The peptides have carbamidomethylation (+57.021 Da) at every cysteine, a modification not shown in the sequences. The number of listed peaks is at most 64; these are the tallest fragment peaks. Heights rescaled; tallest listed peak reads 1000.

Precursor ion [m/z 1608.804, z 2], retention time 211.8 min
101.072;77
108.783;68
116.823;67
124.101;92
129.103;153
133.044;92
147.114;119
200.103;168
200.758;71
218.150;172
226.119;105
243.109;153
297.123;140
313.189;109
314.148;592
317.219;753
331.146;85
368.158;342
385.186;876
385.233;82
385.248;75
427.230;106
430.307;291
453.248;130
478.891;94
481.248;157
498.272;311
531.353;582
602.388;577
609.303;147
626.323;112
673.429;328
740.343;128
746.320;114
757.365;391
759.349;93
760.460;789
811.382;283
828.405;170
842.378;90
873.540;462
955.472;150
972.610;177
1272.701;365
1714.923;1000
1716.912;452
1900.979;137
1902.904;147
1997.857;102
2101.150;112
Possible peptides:
- ANQAIQMACQSLGEPGCTQAQVLSAATIVAK (98%)
Modifications: only the fixed ones | Molecular formula: C133H226N40O46S3 | Intensity explained: 81% | Source protein: Talin-1 (TLN1, Q9Y490) | Position in protein: 1470-1500 | Species: Homo sapiens
Labelled peaks: 147.114 (y1+), 218.150 (y2+), 317.219 (y3+), 430.307 (y4+), 531.353 (y5+), 602.388 (y6+), 673.429 (y7+), 760.460 (y8+), 873.540 (y9+), 972.610 (y10+), 1714.923 (y17+), 1900.979 (y19+), 314.148 (b3+), 385.186 (b4+), 498.272 (b5+), 626.323 (b6+), 757.365 (b7+), 828.405 (b8+), 129.103 (y1-H2O+), 297.123 (b3-NH3+), 368.158 (b4-NH3+), 481.248 (b5-NH3+), 609.303 (b6-NH3+), 740.343 (b7-NH3+), 811.382 (b8-NH3+), 200.103 (internal QA), 243.109 (internal NQ), 313.189 (internal QAI), 331.146 (internal QMA), 385.248 (internal ATIV), 427.230 (internal NQAI), 101.072 (Imm-Q), 133.044 (Imm-C(cam))

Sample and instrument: Biological source: Homo sapiens. The sample: material: cell line; strain: IOSE397. Digestion of the proteins employed trypsin. Fragmentation method: HCD.